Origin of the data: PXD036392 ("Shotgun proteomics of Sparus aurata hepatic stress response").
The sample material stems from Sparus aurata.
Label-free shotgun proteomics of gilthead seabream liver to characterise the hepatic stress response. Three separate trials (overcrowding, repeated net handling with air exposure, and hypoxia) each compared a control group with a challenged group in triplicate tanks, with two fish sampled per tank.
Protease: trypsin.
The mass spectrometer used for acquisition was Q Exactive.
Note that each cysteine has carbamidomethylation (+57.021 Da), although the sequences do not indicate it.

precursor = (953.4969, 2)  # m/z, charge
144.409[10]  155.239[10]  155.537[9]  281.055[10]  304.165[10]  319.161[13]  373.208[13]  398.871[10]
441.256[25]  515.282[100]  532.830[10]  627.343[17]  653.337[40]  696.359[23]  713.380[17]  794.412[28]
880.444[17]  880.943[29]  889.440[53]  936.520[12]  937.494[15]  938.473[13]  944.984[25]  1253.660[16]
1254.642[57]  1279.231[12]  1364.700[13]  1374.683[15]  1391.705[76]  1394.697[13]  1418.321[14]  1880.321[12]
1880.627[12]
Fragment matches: y(3) 319.161, y(5) 515.282, y(10) 938.473, y(13) 1253.660, b(4) 441.256, b(6) 653.337, b(13) 1254.642, b(14) 1391.705, b(14)++ 696.359, b(16)++ 794.412, b(18)++ 880.444, b(14)-NH3 1374.683, precursor-NH3++ 944.984, internal LTTG 373.208, b(18)++ M+1 880.943
What it could be:
* GVQRPDTLTTGAGHPVGDK [0.90]
Modifications: none
Molecular formula: C80H132N26O28
Intensity explained: 65%
Bond coverage: 7 of 18
Organism: Sparus aurata
Precursor neutral mass: 1904.979 Da
Residues the ladder does not order: G1-R4, P5-D6, T7-T9, T10-G13, P15-V16, G17-D18